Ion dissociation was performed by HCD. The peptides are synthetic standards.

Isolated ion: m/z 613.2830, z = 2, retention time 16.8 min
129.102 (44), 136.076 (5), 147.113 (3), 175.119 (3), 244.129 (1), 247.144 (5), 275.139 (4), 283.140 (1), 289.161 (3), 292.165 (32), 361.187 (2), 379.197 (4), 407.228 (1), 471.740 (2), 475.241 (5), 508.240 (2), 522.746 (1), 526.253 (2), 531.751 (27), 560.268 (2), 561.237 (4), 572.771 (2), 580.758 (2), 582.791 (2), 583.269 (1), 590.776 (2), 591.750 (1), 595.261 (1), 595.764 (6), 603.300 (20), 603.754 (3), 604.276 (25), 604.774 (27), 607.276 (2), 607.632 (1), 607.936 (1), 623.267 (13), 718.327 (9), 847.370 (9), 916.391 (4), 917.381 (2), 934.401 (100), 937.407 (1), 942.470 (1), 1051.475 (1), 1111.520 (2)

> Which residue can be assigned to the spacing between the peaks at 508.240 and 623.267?
Observed difference: 115.027. Matching residue: aspartate (D). Residue mass: 115.027.

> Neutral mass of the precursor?
1224.551 Da, the result of (m/z minus 1.00728) times 2.

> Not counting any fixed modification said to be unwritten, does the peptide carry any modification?
No, there is none to report.

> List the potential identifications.
YKSEDQWNR [99%]

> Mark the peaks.
934.401 y7; 292.165 b2; 531.751 y8²⁺; 604.774 p-NH3²⁺; 604.276 p-H2O²⁺; 603.300 y4; 623.267 b5; 847.370 y6; 718.327 y5; 136.076 immonium Y; 475.241 y3; 275.139 b2-NH3; 916.391 y7-H2O; 379.197 b3; 175.119 y1; 289.161 y2; 508.240 b4; 917.381 y7-NH3; 361.187 b3-H2O; 937.407 b7; 522.746 y8-H2O²⁺

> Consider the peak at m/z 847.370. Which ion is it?
m/z 847.370 is due to y6, that is, the last 6 residues (EDQWNR), charge 1+.

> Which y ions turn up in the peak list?
y1, y2, y3, y4, y5, y6, y7 and y8.